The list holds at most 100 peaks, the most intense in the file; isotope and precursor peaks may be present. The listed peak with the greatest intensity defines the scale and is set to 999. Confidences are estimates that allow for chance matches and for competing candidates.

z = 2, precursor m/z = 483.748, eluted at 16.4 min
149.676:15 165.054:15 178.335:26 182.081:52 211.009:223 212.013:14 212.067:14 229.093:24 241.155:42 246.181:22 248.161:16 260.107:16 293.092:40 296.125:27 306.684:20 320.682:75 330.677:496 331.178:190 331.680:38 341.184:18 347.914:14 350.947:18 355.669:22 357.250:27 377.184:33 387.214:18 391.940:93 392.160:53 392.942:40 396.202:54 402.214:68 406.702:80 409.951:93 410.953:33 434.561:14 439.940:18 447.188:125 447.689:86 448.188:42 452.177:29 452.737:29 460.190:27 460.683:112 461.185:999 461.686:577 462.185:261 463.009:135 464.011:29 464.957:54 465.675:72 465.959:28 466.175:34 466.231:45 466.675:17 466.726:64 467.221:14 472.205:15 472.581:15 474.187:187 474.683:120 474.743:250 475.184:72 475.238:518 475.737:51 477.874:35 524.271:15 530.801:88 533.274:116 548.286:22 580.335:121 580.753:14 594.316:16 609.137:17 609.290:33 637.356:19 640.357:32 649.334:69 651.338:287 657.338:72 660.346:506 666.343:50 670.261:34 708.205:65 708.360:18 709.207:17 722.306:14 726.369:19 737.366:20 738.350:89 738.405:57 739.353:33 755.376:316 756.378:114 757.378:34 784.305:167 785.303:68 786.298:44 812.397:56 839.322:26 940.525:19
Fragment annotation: 212.07: b2-NH3, 229.09: b2, 248.16: y2, 474.74: prec-H2O^2+, 475.24: prec-NH3^2+, 475.74: prec-NH3^2+ M+1, 637.36: y5, 738.41: y6
Best candidate: NNTEFITK, 0.75
Precursor neutral mass: 965.481 Da

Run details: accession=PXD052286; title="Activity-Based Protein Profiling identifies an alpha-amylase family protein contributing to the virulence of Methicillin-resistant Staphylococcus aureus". The sample under study is from Staphylococcus aureus. Experimental condition: strain: USA300 JE2; material: cells; medium: tryptic soy agar with 100 mM MgCl2; time: 24 h growth; extract: streptavidin enrichment of probe-labelled proteins. Cleavage enzyme: trypsin. The instrument was LTQ Orbitrap, and the fragmentation method was CID.